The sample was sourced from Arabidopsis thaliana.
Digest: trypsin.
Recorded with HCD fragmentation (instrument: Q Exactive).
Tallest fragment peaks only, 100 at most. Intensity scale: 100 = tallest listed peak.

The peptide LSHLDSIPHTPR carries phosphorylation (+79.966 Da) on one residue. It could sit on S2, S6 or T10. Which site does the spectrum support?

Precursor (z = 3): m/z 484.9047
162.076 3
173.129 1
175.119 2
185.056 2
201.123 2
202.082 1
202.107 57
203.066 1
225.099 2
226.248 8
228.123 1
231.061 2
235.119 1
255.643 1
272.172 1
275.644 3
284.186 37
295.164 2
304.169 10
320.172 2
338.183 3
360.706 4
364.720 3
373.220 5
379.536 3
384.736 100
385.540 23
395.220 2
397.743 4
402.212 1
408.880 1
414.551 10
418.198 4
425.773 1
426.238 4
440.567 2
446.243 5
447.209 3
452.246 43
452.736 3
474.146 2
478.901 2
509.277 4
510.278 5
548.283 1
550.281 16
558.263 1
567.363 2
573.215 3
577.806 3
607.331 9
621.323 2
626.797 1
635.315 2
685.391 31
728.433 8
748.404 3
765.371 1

The peptide is LSHLDS(+79.97)IPHTPR; the site is S6. The fragment evidence, b2 at 201.123, b3 at 338.183 and y9^2 at 558.263, agrees with S6 but not with S2. The ions y5^2 at 304.169, y4 at 510.278 and y5 at 607.331 fit S6 and not T10.

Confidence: 99%
Fragment matches:
ion	m/z
a2	173.129
y1	175.119
b2	201.123
y4^2	255.643
y2	272.172
y5-H2O^2	295.164
y5^2	304.169
b3-H2O	320.172
b3	338.183
y3	373.220
y7-H3PO4^2	395.220
y10^3	418.198
y11^3	447.209
precursor-H3PO4^3	452.246
y8-H3PO4^2	452.736
precursor-H2O^3	478.901
y9-H3PO4^2	509.277
y4	510.278
b5-H2O	548.283
y9^2	558.263
y10-H3PO4^2	577.806
y5	607.331
y11-H3PO4^2	621.323
y10^2	626.797
b6-H3PO4	635.315
b7-H3PO4	748.404
Probably co-isolated: DDENVNSQPFMR [z=3] - b2 231.061, b4 474.146, y4 550.281, b5 573.215, y6 765.371